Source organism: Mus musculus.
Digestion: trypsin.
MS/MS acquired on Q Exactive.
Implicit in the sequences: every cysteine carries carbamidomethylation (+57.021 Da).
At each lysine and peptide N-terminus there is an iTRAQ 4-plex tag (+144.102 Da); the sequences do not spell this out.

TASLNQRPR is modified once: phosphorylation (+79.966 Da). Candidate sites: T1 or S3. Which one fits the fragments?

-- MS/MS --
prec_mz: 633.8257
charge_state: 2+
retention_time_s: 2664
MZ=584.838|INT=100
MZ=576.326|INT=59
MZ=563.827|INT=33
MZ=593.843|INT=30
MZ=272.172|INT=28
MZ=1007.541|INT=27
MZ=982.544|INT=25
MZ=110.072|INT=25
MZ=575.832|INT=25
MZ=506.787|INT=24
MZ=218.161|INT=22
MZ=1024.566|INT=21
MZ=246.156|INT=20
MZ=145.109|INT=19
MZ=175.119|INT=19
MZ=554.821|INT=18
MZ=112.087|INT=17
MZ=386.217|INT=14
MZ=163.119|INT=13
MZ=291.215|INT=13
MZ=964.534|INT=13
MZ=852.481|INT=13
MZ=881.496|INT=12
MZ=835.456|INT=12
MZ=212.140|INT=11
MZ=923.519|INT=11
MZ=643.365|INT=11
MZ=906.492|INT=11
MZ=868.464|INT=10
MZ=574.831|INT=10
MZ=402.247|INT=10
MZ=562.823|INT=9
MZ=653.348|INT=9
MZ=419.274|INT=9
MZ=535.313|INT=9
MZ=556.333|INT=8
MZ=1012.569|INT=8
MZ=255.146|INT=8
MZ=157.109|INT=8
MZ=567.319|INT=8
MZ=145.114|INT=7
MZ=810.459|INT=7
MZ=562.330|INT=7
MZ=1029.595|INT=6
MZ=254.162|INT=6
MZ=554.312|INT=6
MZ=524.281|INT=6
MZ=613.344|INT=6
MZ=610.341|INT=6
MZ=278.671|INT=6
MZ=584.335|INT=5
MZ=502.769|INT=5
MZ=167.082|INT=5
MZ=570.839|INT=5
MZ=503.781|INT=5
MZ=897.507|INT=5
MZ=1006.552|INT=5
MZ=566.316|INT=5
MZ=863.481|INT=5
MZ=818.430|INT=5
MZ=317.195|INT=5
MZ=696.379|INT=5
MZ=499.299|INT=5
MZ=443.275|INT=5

Agreement with b1 at 246.156 and b2 at 317.195 is found for S3 but not for T1. The site of modification is S3; the peptide is TAS(+79.97)LNQRPR.

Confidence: very strong
Explained peaks: immonium R-NH3 (112.087) | tag ion (145.109) | y1-H2O (157.109) | y1 (175.119) | a1 (218.161) | b1 (246.156) | y2-H2O (254.162) | y2-NH3 (255.146) | y2 (272.172) | y4++ (278.671) | b2 (317.195) | b3-H3PO4 (386.217) | b4-H3PO4 (499.299) | y4 (556.333) | prec-H3PO4++ (584.838) | b5-H3PO4 (613.344) | y5-NH3 (653.348) | y7-H3PO4 (852.481) | b7-H3PO4 (897.507) | y8-H3PO4 (923.519)